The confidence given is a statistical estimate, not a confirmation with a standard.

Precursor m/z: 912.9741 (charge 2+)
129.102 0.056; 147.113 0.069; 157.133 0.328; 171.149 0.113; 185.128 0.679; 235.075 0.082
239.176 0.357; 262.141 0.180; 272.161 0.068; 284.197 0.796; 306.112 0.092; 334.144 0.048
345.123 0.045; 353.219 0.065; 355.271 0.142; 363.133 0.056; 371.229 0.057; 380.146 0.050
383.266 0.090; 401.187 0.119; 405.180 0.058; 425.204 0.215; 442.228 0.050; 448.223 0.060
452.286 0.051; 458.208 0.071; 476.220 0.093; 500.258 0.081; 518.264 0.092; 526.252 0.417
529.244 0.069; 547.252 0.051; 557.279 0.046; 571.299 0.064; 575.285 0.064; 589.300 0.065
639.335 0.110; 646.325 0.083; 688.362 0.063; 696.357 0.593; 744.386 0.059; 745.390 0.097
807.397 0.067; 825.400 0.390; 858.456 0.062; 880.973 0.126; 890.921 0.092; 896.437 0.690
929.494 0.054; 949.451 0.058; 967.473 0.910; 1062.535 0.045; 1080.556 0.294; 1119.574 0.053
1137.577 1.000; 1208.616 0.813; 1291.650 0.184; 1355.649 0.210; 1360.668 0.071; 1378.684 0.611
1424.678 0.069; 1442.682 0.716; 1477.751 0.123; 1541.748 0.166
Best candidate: LAVVSM(+15.99)AGLAAEGLTYDK, very strong
Modified residues: oxidation on M6 | Calculated monoisotopic mass: 1823.9339 Da | Bonds covered: 16 of 17 | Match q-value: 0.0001 | From protein: Uncharacterized protein (KIW84_071393, A0A9D4VKF0) | Location: 243-260 | Taxon: Pisum sativum | Precursor neutral mass: 1823.934 Da | Residues the ladder does not order: L1-A2
Peak assignments:
y1	147.11
y2	262.14
y3	425.20
y4	526.25
y5	639.34
y6	696.36
y7	825.40
y8	896.44
y9	967.47
y10	1080.56
y11	1137.58
y12	1208.62
y13	1355.65
y14	1442.68
y15	1541.75
b2	185.13
b3	284.20
b4	383.27
b8	745.39
y1-H2O	129.10
y11-H2O	1119.57
y13-CH4SO	1291.65
y14-CH4SO	1378.68
y14-H2O	1424.68
y15-CH4SO	1477.75
b5-H2O	452.29
a2	157.13
a4	355.27
precursor-CH4SO 2+	880.97
int. SM(+15.99)	235.08
int. GLT	272.16
int. SM(+15.99)A	306.11
int. VSM(+15.99)	334.14
int. SM(+15.99)AG	363.13
int. TYD	380.15
int. VSM(+15.99)A	405.18

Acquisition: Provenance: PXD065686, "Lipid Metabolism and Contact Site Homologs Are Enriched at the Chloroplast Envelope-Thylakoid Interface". Sample origin: Lathyrus oleraceus. The peptides result from digestion with trypsin. Instrument: Orbitrap Eclipse.